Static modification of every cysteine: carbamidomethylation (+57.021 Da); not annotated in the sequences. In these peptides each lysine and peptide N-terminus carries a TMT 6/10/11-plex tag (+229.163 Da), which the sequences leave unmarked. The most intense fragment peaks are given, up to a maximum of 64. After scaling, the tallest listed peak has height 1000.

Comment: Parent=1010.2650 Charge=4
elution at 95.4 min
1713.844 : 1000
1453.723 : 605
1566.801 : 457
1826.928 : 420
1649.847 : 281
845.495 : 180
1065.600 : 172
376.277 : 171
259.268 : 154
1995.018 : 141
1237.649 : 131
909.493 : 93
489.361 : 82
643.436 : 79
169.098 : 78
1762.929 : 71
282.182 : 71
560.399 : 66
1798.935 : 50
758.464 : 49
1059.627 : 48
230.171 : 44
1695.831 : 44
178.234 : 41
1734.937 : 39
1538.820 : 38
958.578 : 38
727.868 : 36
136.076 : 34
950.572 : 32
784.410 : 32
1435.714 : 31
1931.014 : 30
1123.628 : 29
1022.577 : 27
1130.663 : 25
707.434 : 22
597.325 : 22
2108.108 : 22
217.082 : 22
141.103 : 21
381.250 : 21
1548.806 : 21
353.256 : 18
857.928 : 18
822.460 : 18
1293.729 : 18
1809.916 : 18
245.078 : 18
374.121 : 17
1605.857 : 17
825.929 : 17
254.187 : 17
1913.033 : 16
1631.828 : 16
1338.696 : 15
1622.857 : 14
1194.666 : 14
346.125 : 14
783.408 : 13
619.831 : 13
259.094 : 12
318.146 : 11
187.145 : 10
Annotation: 376.277 is y1 +K, 489.361 is y2 +I, 560.399 is y3 +A, 707.434 is y4 +M[+15.9949], 822.460 is y5 +D, 909.493 is y6 +S, 1022.577 is y7 +I, 1123.628 is y8 +T, 1194.666 is y9 +A, 950.572 is b4, 1065.600 is b5 +D, 1237.649 is b7 +GD, 1338.696 is b8 +T, 1453.723 is b9 +D, 1566.801 is b10 +L, 1713.844 is b11 +M[+15.9949], 1826.928 is b12 +I, 1995.018 is b14 +PA, 2108.108 is b15 +I, 643.436 is y4-CH4SO, 758.464 is y5-CH4SO, 845.495 is y6-CH4SO, 958.578 is y7-CH4SO, 1059.627 is y8-CH4SO, 1130.663 is y9-CH4SO, 1293.729 is y10-CH4SO, 1435.714 is b9-H2O, 1548.806 is b10-H2O, 1649.847 is b11-CH4SO, 1695.831 is b11-H2O, 1762.929 is b12-CH4SO, 1809.916 is b12-NH3, 1931.014 is b14-CH4SO, 1538.820 is a10, 1798.935 is a12, 141.103 is int PA-CO, 169.098 is int PA, 217.082 is int DT, 245.078 is int ED, 259.094 is int EE, 282.182 is int IPA, 346.125 is int TDE, 374.121 is int DEE, 381.250 is int PAIV, 597.325 is int PAIVTD, 136.076 is imm(Y), 230.171 is intact tag
First choice: AKYEDGDTDLM[+15.9949]IPAIVTDEEYATISDM[+15.9949]AIK
How sure: 99%
Modifications: oxidation on M11 and oxidation on M27 | Molecular formula: C168[13C]12H288N35[15N]3O61S2 | Monoisotopic mass: 4037.0357 Da | Error: -1.2 ppm | Share of listed intensity explained: 91% | Bond coverage: 19 of 29 | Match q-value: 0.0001

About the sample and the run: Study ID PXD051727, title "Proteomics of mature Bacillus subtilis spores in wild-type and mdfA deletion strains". The sample was sourced from Bacillus subtilis PY79. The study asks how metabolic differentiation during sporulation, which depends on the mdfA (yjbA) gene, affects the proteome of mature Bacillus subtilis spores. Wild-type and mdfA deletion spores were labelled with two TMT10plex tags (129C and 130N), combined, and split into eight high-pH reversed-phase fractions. Sample details: strain: PY79; material: mature spores; extract: high pH reversed-phase peptide fraction; fraction: 3. Peptides were generated by digestion with trypsin. Mass spectrometer: Orbitrap Fusion.